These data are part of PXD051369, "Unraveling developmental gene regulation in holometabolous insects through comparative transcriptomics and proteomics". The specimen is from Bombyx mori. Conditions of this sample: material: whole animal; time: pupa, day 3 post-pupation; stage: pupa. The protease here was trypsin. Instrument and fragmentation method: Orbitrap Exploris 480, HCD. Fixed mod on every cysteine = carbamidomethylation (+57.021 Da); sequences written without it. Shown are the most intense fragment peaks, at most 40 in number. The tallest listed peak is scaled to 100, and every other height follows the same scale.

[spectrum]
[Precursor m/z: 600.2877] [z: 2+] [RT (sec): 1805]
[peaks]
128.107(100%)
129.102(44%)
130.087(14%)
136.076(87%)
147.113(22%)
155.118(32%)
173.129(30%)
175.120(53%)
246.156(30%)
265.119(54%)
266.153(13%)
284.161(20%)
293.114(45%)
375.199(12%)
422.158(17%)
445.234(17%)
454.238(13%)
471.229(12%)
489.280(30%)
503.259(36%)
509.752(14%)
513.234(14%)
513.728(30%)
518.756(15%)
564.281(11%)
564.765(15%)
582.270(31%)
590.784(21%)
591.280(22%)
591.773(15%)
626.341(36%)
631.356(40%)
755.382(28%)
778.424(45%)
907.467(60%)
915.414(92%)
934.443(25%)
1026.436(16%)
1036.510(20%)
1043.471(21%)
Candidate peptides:
* YEEFKQEAR (near certain)
PTMs: none | Molecular formula: C53H78N14O18 | Theoretical neutral mass: 1198.5619 Da | Mass error: -0.8 ppm | Cleavages seen: 8 of 8 | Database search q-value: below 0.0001 | Neutral mass: 1198.561 Da
Labelled peaks:
  175.120 y1
  246.156 y2
  375.199 y3
  503.259 y4
  631.356 y5
  778.424 y6
  907.467 y7
  454.238 y7^2
  1036.510 y8
  518.756 y8^2
  293.114 b2
  422.158 b3
  513.234 b8^2
  445.234 y7-H2O^2
  509.752 y8-H2O^2
  265.119 a2
  591.280 p-H2O^2
  591.773 p-NH3^2
  136.076 imm. Y